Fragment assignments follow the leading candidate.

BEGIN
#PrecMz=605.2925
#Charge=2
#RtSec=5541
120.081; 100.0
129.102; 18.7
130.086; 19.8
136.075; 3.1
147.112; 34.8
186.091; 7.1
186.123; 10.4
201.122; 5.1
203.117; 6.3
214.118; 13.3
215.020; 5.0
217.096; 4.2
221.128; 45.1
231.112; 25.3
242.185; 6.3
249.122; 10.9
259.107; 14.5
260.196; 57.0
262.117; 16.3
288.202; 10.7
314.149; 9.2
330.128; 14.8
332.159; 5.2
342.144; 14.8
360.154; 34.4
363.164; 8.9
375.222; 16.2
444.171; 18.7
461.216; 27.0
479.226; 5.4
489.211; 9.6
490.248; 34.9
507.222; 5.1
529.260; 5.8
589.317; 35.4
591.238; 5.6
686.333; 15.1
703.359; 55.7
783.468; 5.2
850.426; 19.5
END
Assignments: 120.081 (immonium F) | 129.102 (y(1)-H2O) | 130.086 (y(1)-NH3) | 147.112 (y(1)) | 186.123 (internal NV-CO) | 214.118 (internal NV) | 221.128 (internal FT-CO) | 231.112 (a(2)) | 242.185 (y(2)-H2O) | 249.122 (internal FT) | 259.107 (b(2)) | 260.196 (y(2)) | 262.117 (internal FN) | 330.128 (internal VDD) | 332.159 (a(3)) | 342.144 (b(3)-H2O) | 360.154 (b(3)) | 363.164 (internal TFN) | 375.222 (y(3)) | 444.171 (internal NVDD) | 479.226 (a(4)) | 489.211 (b(4)-H2O) | 490.248 (y(4)) | 507.222 (b(4)) | 589.317 (y(5)) | 686.333 (y(6)-NH3) | 703.359 (y(6)) | 850.426 (y(7))
Putative IDs:
1. [Gln->pyro-Glu]-QFTFNVDDIK: 99%
Mods: cyclisation to pyroglutamate on the N-terminus
Calculated mass: 1208.5714 Da
Mass error: -0.7 ppm
Share of listed intensity explained: 88%
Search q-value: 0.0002
Organism: Saccharomyces cerevisiae
Stretches of unproven order: Q1-F2

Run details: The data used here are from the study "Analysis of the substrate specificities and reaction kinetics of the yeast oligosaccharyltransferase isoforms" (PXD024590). Sample: Saccharomyces cerevisiae. The study compares the two isoforms of the yeast oligosaccharyltransferase complex, containing either Ost3p or Ost6p, purified from engineered strains that express only one isoform. Mass spectrometry of the purified complexes measured glycosylation site occupancy (after EndoH treatment) and site-specific glycan profiles on the complex glycoproteins Stt3p, Wbp1p and Ost1p. Kinetic assays with synthetic peptides and lipid-linked oligosaccharides were done separately by UPLC. Conditions of this sample: strain: BY4742 derivative; material: purified oligosaccharyltransferase complex; genotype: OST3 complex only (ost6 deletion, OST3 overexpression, OST4-1D4 tag); extract: tryptic peptides, EndoH deglycosylated. Cleavage enzyme: trypsin. These are HCD spectra acquired on Q Exactive.